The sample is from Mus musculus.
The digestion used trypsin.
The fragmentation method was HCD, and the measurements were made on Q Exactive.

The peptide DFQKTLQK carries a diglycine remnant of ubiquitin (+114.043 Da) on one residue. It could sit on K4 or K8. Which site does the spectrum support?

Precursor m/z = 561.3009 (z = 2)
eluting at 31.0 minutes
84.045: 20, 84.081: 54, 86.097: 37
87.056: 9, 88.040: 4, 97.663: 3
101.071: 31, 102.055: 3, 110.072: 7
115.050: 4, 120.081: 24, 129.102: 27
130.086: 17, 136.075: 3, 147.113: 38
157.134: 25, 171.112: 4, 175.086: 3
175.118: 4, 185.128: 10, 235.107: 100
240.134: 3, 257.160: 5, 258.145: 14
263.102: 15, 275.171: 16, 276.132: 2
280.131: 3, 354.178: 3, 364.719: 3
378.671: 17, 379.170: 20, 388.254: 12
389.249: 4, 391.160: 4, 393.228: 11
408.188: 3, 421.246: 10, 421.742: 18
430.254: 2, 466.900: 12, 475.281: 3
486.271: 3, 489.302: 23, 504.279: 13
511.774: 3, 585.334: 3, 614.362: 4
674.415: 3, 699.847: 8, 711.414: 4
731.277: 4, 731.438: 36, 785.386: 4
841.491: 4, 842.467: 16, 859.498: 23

K4 bears the modification, and the peptide is DFQK[GG]TLQK. The evidence from y1 at 147.113, y2 at 275.171 and y4 at 489.302 fits K4 and not K8.

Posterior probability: 0.99
What each peak is:
147.113  y1
275.171  y2
388.254  y3
489.302  y4
731.438  y5
859.498  y6
430.254  y6^2
263.102  b2
391.160  b3
129.102  y1-H2O
130.086  y1-NH3
257.160  y2-H2O
258.145  y2-NH3
841.491  y6-H2O
842.467  y6-NH3
421.246  y6-H2O^2
421.742  y6-NH3^2
88.040  a1
235.107  a2
276.132  int FQ
585.334  int QK[GG]TL
84.045  imm(Q-NH3)
84.081  imm(K-NH3)
86.097  imm(L/I)
101.071  imm(Q)
120.081  imm(F)